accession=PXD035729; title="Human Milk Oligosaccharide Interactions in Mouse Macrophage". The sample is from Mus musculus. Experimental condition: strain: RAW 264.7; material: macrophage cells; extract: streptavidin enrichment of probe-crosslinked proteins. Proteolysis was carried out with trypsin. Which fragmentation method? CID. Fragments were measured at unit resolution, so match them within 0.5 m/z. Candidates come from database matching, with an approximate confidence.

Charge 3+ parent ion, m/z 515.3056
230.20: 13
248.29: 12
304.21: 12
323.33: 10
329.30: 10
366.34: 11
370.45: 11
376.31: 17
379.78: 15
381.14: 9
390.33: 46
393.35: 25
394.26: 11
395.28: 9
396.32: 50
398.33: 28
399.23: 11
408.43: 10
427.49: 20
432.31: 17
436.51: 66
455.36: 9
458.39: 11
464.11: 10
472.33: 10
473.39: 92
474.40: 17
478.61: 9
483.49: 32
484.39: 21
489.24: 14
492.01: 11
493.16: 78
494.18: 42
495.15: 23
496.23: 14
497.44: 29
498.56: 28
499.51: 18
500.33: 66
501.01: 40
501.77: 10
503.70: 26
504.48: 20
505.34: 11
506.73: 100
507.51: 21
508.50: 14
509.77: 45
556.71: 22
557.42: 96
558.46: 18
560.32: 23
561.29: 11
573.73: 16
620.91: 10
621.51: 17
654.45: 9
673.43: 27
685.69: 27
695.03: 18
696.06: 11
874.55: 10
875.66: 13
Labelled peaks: 304.21 -> y2, 432.31 -> y3, 560.32 -> y4, 673.43 -> y5, 323.33 -> b4²⁺, 379.78 -> b5²⁺, 436.51 -> b6²⁺, 493.16 -> b7²⁺, 620.91 -> b9²⁺, 685.69 -> b10²⁺, 561.29 -> y4+i
Best match: K(tmt)GTELLLQQER
How sure: 65%